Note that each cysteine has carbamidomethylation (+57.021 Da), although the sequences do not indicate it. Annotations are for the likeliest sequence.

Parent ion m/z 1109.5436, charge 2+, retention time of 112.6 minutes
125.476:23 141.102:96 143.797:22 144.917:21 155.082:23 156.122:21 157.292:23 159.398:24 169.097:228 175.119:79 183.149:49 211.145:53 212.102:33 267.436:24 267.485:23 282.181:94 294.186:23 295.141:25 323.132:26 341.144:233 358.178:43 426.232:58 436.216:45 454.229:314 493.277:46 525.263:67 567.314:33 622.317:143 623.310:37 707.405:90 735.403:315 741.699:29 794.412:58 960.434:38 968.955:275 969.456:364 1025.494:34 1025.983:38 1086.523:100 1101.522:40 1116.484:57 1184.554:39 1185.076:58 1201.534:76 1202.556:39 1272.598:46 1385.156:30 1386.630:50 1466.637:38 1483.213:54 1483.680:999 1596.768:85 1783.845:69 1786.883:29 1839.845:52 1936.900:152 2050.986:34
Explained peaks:
  1483.680 y13
  969.456 y18(2+) isotope
  735.403 b8
  454.229 int. EIPN
  968.955 y18(2+)
  341.144 int. PGGE
  169.097 b2
  1936.900 y18
  622.317 b7
  1086.523 y9
  141.102 a2
  282.181 b3
  707.405 a8
  1596.768 y14
  175.119 y1
  1201.534 y10
  794.412 y7
  211.145 int. PL
  1839.845 y17
  1386.630 y12
  183.149 int. PL-CO
  1272.598 y11
  493.277 b6
  1466.637 y13-NH3
  960.434 y18-NH3(2+)
  1025.494 y19(2+)
  212.102 int. PN
  155.082 int. PG
Match: APLPGGEIPNADYESFANSLR
Confidence in the match: 0.99
Mods: none
Error: +1.1 ppm
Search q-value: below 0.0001
Measured neutral mass: 2217.073 Da
Order not shown by the fragments: A1-P2, Y13-E14, S15-L20

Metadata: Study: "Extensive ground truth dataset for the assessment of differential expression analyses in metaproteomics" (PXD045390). The enzyme used for digestion was trypsin. Spectra were acquired by HCD fragmentation; the instrument was Orbitrap Exploris 480.